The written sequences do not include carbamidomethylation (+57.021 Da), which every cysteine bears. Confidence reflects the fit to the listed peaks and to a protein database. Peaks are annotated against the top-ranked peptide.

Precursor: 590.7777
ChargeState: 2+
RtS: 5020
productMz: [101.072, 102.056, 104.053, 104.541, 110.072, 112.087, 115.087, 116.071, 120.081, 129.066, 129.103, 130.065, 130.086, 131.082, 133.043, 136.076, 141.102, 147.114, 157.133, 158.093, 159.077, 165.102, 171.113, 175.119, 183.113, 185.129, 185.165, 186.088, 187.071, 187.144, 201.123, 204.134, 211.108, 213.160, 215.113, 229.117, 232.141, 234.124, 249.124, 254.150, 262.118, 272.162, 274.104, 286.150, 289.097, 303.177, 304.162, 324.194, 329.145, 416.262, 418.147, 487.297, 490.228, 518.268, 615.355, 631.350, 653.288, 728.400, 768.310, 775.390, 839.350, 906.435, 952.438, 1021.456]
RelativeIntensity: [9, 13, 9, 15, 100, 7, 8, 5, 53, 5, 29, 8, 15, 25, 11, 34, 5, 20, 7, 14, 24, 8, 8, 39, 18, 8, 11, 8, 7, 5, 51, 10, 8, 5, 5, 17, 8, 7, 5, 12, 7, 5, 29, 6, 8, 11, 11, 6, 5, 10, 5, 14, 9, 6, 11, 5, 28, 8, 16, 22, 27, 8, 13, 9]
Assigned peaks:
175.119	y1+ +R
304.162	y2+ +E
490.228	y4+ +GE
653.288	y5+ +Y
768.310	y6+ +D
839.350	y7+ +A
952.438	y8+ +I
229.117	b2+ +EV
158.093	y1-NH3+
286.150	y2-H2O+
211.108	b2-H2O+
324.194	b3-H2O+
102.056	a1+
201.123	a2+
112.087	immonium R-NH3
136.076	immonium Y
Match: EVIADYGEER 99%
PTMs: none
Elemental formula: C50H77N13O20
Error: +0.1 ppm
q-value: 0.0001
Protein: Ribosomal RNA small subunit methyltransferase H (rsmH, Q7WFR5)
Location: 171-180
Residues the ladder does not order: E1-V2, G7-E8

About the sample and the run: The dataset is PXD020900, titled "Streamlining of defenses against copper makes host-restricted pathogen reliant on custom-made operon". Origin (species): Bordetella bronchiseptica. Conditions of this sample: material: cells; medium: Stainer-Scholte medium. Enzyme: trypsin. MS instrument: Q Exactive.